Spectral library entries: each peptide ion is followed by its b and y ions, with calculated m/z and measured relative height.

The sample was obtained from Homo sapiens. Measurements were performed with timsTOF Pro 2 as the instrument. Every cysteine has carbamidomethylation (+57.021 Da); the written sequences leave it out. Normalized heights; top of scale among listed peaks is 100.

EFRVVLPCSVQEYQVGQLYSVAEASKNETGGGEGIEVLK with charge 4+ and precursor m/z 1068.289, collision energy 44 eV
359.265 34 y3
530.288 71 y11++
544.781 81 b9++
594.316 62 b10++
594.809 60 y12++
631.356 99 b5
658.345 73 b11++
722.866 29 b12++
744.440 56 b6
804.398 51 b13++
859.434 45 y17++
868.427 49 b14++
901.499 32 y9
917.961 67 b15++
946.472 49 b16++
988.003 55 y20++
1010.501 40 b17++
1059.568 37 y11
1067.043 56 b18++
1069.534 61 y21++
1088.556 100 b9
1126.076 48 y22++
1148.575 44 b19++
1187.624 57 b10
1188.611 82 y12
1218.616 48 y24++
1268.151 34 y25++
1315.683 27 b11
1332.180 56 y26++
1413.711 29 y27++
1444.725 38 b12
1478.233 55 y28++
1542.262 41 y29++

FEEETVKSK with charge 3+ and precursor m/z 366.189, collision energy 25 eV
346.203 87 y6++
362.240 66 y3
406.161 65 b3
461.308 41 y4
475.245 64 y8++
535.203 48 b4
562.356 71 y5
691.398 100 y6
820.441 55 y7

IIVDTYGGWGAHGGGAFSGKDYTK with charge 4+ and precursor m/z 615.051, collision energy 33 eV
227.175 35 b2
411.224 16 y3
473.237 39 y8++
508.756 34 y9++
526.251 24 y4
594.288 19 y12++
662.818 23 y13++
664.325 35 b13++
698.336 37 y14++
705.382 24 b6
726.847 59 y15++
762.403 18 b7
798.399 18 y7
819.887 32 y16++
848.397 24 y17++
876.908 100 y18++
945.468 29 y8
958.440 36 y19++
1008.964 56 y20++
1016.505 17 y9
1066.477 53 y21++
1073.526 19 y10
1116.011 23 y22++
1130.548 73 y11
1187.569 23 y12
1327.643 27 b13

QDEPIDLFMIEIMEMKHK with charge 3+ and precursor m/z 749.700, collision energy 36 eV
244.093 46 b2
284.172 33 y2
373.135 12 b3
412.267 21 y3
458.741 23 y7++
543.307 80 y4
579.804 44 y9++
645.324 40 y10++
672.350 43 y5
698.299 41 b6
718.859 57 y11++
775.401 46 y12++
803.390 83 y6
811.383 7 b7
832.914 75 y13++
889.456 29 y14++
916.474 37 y7
937.982 100 y15++
958.452 18 b8
1002.504 36 y16++
1045.517 100 y8
1060.017 33 y17++
1089.492 36 b9
1158.601 27 y9
1202.576 18 b10
1289.641 31 y10
1436.710 29 y11

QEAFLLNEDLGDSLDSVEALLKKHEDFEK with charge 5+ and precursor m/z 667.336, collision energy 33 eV
258.108 44 b2
329.146 58 b3
423.224 4 y3
466.727 52 y7++
476.214 22 b4
530.775 40 y8++
538.251 44 y4
589.298 39 b5
667.293 24 y5
679.377 48 y11++
702.382 16 b6
743.899 56 y12++
793.433 44 y13++
804.352 34 y6
816.425 44 b7
836.949 59 y14++
894.462 100 y15++
932.447 28 y7
945.468 13 b8
951.004 26 y16++
994.520 36 y17++
1052.034 41 y18++
1060.495 36 b9
1060.542 27 y8
1080.545 49 y19++
1173.626 29 y9
1194.600 26 y21++
1357.747 23 y11

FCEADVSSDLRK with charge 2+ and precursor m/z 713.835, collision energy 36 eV
308.106 43 b2
416.298 100 y3
437.149 62 b3
508.186 46 b4
531.325 36 y4
618.357 55 y5
623.213 67 b5
705.389 63 y6
804.457 55 y7
809.313 90 b7
919.484 65 y8
990.521 47 y9
1011.372 44 b9
1119.564 37 y10
1279.595 47 y11

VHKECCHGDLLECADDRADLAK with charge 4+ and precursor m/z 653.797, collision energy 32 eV
218.150 4 y2
237.135 12 b2
331.234 6 y3
337.203 5 y6++
365.230 5 b3
394.717 1 y7++
446.261 1 y4
476.200 4 b7++
494.272 4 b4
504.711 5 b8++
517.298 1 y5
562.224 4 b9++
567.764 6 y10++
618.766 3 b10++
632.285 5 y11++
654.303 100 b5
673.399 2 y6
675.308 3 b11++
688.827 5 y12++
739.829 7 b12++
745.369 3 y13++
788.426 2 y7
802.883 5 y14++
814.333 2 b6
819.845 3 b13++
831.394 11 y15++
855.363 2 b14++
899.923 3 y16++
903.453 3 y8
912.877 4 b15++
951.392 3 b7
970.390 1 b16++
974.490 2 y9
979.938 2 y17++
1008.414 2 b8
1059.954 2 y18++
1123.441 1 b9
1124.475 4 y19++
1134.521 2 y10
1141.473 3 b19++
1198.015 2 b20++
1236.525 1 b10
1263.563 2 y11
1349.609 2 b11
1376.647 1 y12
1489.732 1 y13

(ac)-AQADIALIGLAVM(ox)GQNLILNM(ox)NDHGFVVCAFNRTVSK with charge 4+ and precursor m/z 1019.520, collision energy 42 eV
242.114 33 b2
313.151 28 b3
428.178 39 b4
541.262 38 b5
591.308 46 y10++
612.299 89 b6
725.383 100 b7
742.888 16 y13++
838.467 24 b8
895.488 12 b9
1008.572 37 b10
1056.491 48 y18++
1079.609 59 b11
1113.033 50 y19++
1169.575 33 y20++
1178.678 36 b12
1375.679 53 y24++
1498.731 41 y26++

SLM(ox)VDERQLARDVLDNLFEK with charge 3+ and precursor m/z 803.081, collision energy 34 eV
348.159 7 b3
423.224 52 y3
488.232 74 b8++
650.351 57 y5
691.297 53 b6
715.856 100 b12++
878.462 85 y7
879.446 95 b15++
936.468 61 b16++
977.530 68 y8
993.010 85 b17++
1066.544 81 b18++
1104.060 75 y18++
1131.065 81 b19++
1159.578 64 b10

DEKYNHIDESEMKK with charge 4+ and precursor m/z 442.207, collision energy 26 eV
275.208 25 y2
311.665 93 y5++
376.186 100 y6++
394.172 74 b6++
406.248 58 y3
508.228 70 b8++
535.291 52 y4
536.235 45 b4
572.749 54 b9++
622.323 75 y5
697.324 48 y11++
751.365 35 y6
787.337 53 b6
866.392 52 y7
900.421 50 b7
979.477 32 y8
1015.448 20 b8
1116.535 35 y9

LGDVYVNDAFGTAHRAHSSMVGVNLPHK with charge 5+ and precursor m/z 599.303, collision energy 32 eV
286.140 52 b3
354.214 44 y6++
385.208 76 b4
541.295 33 y10++
548.271 89 b5
647.340 22 b6
653.340 21 y12++
707.420 21 y6
761.383 38 b7
876.410 42 b8
921.481 34 y17++
947.447 64 b9
949.992 100 y18++
999.974 4 b19++
1023.526 30 y19++
1116.558 52 y21++

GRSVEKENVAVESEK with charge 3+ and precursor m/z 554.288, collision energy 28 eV
393.709 100 b7++
400.230 41 b4
450.730 20 b8++
492.230 33 y4
500.265 91 b9++
529.273 45 b5
566.796 55 y10++
585.317 60 b11++
591.298 26 y5
631.317 71 y11++
657.368 10 b6
662.336 86 y6
693.355 53 b13++
724.367 51 y13++
761.404 29 y7
786.410 31 b7
875.447 24 y8
900.453 22 b8
1004.490 28 y9
1169.627 35 b11